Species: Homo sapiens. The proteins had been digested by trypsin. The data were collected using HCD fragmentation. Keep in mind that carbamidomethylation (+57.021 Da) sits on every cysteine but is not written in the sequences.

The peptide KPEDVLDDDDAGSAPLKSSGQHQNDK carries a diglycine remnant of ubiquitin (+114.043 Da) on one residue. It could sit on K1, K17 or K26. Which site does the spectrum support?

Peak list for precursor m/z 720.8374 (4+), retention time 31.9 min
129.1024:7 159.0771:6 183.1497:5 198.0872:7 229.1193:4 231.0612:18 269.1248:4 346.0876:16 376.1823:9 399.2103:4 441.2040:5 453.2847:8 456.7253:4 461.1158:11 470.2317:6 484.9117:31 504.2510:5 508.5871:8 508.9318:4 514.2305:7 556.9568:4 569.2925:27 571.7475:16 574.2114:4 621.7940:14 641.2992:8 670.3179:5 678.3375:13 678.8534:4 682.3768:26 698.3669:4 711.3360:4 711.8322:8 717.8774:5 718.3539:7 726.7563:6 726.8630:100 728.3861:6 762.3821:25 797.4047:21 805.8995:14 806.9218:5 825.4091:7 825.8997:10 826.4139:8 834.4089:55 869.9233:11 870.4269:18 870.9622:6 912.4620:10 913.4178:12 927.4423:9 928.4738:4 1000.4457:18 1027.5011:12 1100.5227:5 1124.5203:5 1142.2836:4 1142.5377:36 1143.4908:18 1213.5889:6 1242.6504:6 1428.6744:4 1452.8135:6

The site is K17, that is, KPEDVLDDDDAGSAPLK(gg)SSGQHQNDK. It is K17, and not K26, that fits y(5) at 641.2992, y(8) at 913.4178 and y(9) at 1000.4457. The modification must be on K17, not on K1, to fit y(12)^3 at 484.9117, y(12)^2 at 726.8630 and y(15)^2 at 834.4089.

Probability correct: 99%
Fragment annotation:
129.1024 → y(1)-H2O
159.0771 → int. SA
229.1193 → int. LD
231.0612 → int. DD
346.0876 → int. DDD
376.1823 → y(3)
399.2103 → b(7)^2
441.2040 → int. PEDV
453.2847 → int. PLK(gg)
456.7253 → b(8)^2
461.1158 → int. DDDD
484.9117 → y(12)^3
508.5871 → y(13)^3
514.2305 → b(9)^2
569.2925 → b(5)
571.7475 → b(10)^2
621.7940 → y(10)^2
641.2992 → y(5)
678.3375 → y(11)^2
682.3768 → b(6)
718.3539 → y(12)-NH3^2
726.8630 → y(12)^2
762.3821 → y(13)^2
797.4047 → b(7)
805.8995 → y(14)^2
825.4091 → y(15)-H2O^2
825.8997 → y(15)-NH3^2
826.4139 → y(15)-NH3^2 13C
834.4089 → y(15)^2
869.9233 → y(16)^2
870.4269 → y(16)^2 13C
913.4178 → y(8)
927.4423 → y(17)^2
1000.4457 → y(9)